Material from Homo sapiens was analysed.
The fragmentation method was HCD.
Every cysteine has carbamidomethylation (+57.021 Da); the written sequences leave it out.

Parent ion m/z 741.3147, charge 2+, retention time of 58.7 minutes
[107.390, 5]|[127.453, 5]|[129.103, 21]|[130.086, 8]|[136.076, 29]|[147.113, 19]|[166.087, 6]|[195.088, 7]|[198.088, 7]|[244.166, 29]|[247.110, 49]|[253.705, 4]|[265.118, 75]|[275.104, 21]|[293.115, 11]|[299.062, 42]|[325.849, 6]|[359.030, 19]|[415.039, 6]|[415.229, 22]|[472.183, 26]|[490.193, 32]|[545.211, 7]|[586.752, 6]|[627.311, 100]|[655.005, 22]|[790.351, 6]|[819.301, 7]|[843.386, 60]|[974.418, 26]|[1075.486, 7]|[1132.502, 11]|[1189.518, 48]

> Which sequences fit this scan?
EYGGTMTDPDGNPK, secure

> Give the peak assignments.
129.10  y1-H2O
130.09  y1-NH3
136.08  imm(Y)
147.11  y1
244.17  y2
265.12  a2
275.10  b2-H2O
293.12  b2
415.23  y4
490.19  b5-H2O
586.75  y12-NH3++
627.31  y6
843.39  y8
974.42  y9
1075.49  y10
1132.50  y11
1189.52  y12

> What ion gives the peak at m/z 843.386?
The ion at m/z 843.386 is y8, corresponding to the last 8 residues (TDPDGNPK), charge 1+.

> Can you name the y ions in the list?
y1, y2, y4, y6, y8, y9, y10, y11 and y12.

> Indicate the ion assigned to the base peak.
m/z 627.311 is due to y6, that is, the last 6 residues (PDGNPK), charge 1+.